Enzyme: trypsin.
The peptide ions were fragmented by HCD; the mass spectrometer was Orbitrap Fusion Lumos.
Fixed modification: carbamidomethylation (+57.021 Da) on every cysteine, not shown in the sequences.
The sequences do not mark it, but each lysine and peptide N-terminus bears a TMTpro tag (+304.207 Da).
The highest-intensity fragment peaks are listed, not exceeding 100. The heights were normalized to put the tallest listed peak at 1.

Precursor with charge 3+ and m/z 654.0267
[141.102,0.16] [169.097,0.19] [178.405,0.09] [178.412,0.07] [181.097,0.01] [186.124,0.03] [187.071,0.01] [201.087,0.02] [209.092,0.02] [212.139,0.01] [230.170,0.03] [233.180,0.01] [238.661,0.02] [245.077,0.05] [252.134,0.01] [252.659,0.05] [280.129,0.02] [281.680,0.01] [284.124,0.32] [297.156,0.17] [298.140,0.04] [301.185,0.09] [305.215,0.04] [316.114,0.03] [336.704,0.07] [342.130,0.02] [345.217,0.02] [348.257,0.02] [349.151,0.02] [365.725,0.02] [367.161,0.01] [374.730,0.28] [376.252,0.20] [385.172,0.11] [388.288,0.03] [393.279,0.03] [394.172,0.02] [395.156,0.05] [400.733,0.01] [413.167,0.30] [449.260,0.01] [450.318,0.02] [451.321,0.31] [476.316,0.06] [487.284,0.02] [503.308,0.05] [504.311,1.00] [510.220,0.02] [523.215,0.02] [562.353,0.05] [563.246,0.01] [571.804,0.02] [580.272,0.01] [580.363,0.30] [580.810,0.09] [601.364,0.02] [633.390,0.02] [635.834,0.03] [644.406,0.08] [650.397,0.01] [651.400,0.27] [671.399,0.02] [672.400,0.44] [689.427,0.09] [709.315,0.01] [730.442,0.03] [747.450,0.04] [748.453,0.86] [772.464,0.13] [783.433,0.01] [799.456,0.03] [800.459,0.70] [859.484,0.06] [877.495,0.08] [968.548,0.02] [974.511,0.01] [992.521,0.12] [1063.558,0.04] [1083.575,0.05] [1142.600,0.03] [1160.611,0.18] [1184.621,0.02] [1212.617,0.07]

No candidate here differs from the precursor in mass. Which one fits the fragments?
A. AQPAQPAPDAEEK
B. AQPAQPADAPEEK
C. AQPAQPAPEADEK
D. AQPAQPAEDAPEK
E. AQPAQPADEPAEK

AQPAQPADEPAEK, listed as E.

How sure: firm
Matched peaks:
451.321 y1
580.363 y2
651.400 y3
748.453 y4
374.730 y4++
877.495 y5
992.521 y6
1063.558 y7
1160.611 y8
580.810 y8++
376.252 b1
504.311 b2
601.364 b3
672.400 b4
800.459 b5
968.548 b7
1083.575 b8
1212.617 b9
562.353 y2-H2O
281.680 y2-H2O++
633.390 y3-H2O
730.442 y4-H2O
365.725 y4-H2O++
859.484 y5-H2O
974.511 y6-H2O
1142.600 y8-H2O
571.804 y8-H2O++
635.834 y9-H2O++
487.284 b2-NH3
783.433 b5-NH3
348.257 a1
476.316 a2
644.406 a4
772.464 a5
1184.621 a9
141.102 internal-PA-CO
169.097 internal-PA
187.071 internal-AD
201.087 internal-AE
245.077 internal-DE
280.129 internal-EPA-H2O
284.124 internal-PAD
297.156 internal-QPA
298.140 internal-EPA
316.114 internal-ADE
342.130 internal-DEP
413.167 internal-PADE
510.220 internal-PADEP
580.272 internal-PAQPAD
305.215 intact tag